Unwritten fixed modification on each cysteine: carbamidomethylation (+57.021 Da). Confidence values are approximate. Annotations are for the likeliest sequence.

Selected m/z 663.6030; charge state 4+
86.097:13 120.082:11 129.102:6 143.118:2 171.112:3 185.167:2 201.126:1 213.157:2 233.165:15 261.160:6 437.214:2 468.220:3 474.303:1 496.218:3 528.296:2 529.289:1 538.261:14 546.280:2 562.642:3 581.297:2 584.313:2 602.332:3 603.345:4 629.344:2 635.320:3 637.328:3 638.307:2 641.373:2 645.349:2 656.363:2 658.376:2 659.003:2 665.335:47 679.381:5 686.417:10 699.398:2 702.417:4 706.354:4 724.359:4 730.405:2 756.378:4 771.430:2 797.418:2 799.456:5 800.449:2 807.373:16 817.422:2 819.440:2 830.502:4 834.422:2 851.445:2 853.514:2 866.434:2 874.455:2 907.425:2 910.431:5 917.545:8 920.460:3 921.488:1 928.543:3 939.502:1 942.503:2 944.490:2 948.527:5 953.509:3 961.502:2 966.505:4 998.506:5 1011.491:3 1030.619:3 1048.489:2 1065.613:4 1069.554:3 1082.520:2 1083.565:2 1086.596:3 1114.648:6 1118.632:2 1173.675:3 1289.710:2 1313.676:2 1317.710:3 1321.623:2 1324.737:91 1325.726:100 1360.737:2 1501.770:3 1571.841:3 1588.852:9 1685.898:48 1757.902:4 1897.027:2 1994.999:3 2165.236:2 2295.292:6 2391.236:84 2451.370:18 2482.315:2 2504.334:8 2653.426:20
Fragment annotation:
mz,ion
86.097,immonium L/I
120.082,immonium F
233.165,a2
261.160,b2
474.303,y4
562.642,y16+++
603.345,y5
637.328,b12-H2O++
645.349,y12++
702.417,y6
730.405,y21+++
756.378,b7
797.418,b23+++
830.502,y7
917.545,y8
939.502,y18-H2O++
948.527,y18++
966.505,b9
1030.619,y9
1086.596,y21-NH3++
1289.710,y12
1360.737,y13
1571.841,y15-NH3
1588.852,y15
1685.898,y16
2391.236,y23
2504.334,y24
Call: FLDSVGHPLPPMADGSLSKVELVSR
Confidence in the match: 0.99
Modifications: none; Chemical formula: C118H191N31O36S; Theoretical neutral mass: 2650.3789 Da; Precursor mass error: +1.5 ppm; Bonds covered: 15 of 24; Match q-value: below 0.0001; Observed mass: 2650.383 Da

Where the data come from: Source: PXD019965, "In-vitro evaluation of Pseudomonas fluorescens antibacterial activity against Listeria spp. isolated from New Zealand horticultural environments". organism=Pseudomonas fluorescens. The sample: material: cells; medium: BHI broth; time: 24 h growth; extract: whole-cell lysate, tryptic digest. Cleaved with trypsin. Acquisition was done on TripleTOF 6600.